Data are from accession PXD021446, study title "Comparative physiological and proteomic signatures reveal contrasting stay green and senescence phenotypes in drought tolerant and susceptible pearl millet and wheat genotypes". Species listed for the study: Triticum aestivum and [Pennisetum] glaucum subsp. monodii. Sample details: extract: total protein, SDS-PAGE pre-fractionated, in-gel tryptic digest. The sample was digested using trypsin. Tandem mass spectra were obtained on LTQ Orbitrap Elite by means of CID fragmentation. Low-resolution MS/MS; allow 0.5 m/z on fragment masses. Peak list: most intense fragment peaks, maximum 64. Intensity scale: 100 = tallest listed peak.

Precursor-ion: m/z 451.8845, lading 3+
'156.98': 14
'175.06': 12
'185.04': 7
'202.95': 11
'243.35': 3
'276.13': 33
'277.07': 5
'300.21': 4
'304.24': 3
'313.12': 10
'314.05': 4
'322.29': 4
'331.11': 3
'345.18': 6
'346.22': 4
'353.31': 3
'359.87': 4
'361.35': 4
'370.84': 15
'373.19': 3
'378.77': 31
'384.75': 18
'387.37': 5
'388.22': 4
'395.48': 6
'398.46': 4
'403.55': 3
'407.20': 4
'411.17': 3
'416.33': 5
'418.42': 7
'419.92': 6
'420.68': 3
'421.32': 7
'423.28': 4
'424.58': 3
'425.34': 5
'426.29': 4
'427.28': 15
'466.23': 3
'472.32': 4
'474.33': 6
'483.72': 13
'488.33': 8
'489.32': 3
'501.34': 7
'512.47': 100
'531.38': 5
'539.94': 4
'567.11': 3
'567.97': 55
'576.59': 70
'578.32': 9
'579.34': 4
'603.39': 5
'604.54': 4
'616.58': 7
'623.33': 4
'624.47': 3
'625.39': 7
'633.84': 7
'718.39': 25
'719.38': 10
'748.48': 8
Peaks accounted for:
y2+: 276.13
y4+: 488.33
y6++: 370.84
y7++: 427.28
y8++: 483.72
y9++: 512.47
y10++: 576.59
y10+++: 384.75
b2+: 202.95
b3+: 331.11
b5+: 501.34
y1+ or a2+: 175.06
b3-H2O+ or y5++: 313.12
y4+ isotope: 489.32
Peptide call: SDQGLIDHPDTR, probability 0.99
PTMs: none
Formula: C55H88N18O22
Error: -0.3 ppm
Cleavages seen: 7 of 11
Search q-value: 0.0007
Measured neutral mass: 1352.632 Da